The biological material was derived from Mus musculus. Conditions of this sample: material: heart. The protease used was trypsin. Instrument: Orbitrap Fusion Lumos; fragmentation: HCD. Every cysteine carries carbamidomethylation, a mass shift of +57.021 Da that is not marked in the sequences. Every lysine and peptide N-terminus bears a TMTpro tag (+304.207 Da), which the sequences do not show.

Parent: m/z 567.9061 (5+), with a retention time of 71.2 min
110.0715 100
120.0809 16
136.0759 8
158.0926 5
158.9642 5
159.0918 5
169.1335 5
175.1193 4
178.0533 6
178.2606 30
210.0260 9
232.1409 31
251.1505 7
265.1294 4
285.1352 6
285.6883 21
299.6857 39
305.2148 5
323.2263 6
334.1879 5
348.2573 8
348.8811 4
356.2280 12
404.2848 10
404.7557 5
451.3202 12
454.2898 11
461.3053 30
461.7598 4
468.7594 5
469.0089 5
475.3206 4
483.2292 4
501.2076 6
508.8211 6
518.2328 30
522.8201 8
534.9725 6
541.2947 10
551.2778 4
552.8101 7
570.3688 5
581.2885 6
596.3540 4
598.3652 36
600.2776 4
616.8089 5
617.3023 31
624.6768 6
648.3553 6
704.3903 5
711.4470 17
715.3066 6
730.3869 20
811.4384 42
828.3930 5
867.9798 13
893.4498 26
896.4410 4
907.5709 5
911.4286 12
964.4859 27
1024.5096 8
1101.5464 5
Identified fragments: {"y1 +R": 175.12, "y2 +G": 232.14, "y5 +GND": 518.23, "y6 +V": 617.30, "y7 +I": 730.39, "y8 +Y": 893.45, "y9 +A": 964.49, "y10 +H": 1101.55, "y10++": 551.28, "y16++": 896.44, "b1 +V": 404.28, "b2 +G": 461.31, "b3 +H": 598.37, "b3++": 299.69, "b4 +I": 711.45, "b4++": 356.23, "b5++ +P": 404.76, "b6 +V": 907.57, "b6++": 454.29, "b7++ +H": 522.82, "b7+++": 348.88, "b8++ +F": 596.35, "b10++ +TD": 704.39, "b12++ +VD": 811.44, "b12+++": 541.29, "b13++ +L": 867.98, "b14+++ +H": 624.68, "b15+++ +A": 648.36, "y1-NH3": 158.09, "y5-NH3": 501.21, "y6-NH3": 600.28, "a3": 570.37, "internal HI": 251.15, "internal HF": 285.14, "internal PVH": 334.19, "imm. H": 110.07, "imm. F": 120.08, "imm. Y": 136.08, "intact tag": 305.21}
Likeliest peptide: VGHIPVHFTDVDLHAYIVGNDGR
Confidence: 99%
Runners-up: none
Mods: only the fixed ones
Chemical formula: C122[13C]7H196N34[15N]2O36
Precursor mass error: +5.4 ppm
Matched intensity: 76%
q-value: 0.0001
Measured neutral mass: 2834.494 Da
Order taken from the database: T9-D10, V11-D12, G19-D21